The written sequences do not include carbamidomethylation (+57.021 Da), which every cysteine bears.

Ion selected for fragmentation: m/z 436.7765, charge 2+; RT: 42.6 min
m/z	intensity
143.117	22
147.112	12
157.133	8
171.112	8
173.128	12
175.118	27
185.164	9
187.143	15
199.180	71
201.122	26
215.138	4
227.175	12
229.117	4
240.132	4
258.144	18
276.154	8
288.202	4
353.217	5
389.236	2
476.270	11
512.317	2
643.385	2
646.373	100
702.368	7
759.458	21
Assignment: IIGLSLEK - 90%
Modifications: none
Precursor error: +0.7 ppm
Backbone bonds with an ion: 6 of 7
Measured neutral mass: 871.538 Da
Order not fixed by the main ion series: G3-L4
Annotation:
  646.373 y6
  199.180 a2
  201.122 int. LS
  143.117 int. IG-CO
  759.458 y7
  258.144 y2-H2O
  173.128 int. LS-CO
  227.175 b2
  147.112 y1
  476.270 y4
  276.154 y2
  171.112 int. IG
  389.236 y3

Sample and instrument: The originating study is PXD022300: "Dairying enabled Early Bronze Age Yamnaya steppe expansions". Experimental condition: organism: Homo sapiens; material: dental calculus (ancient). The protease here was trypsin. Acquisition was done on Q Exactive HF.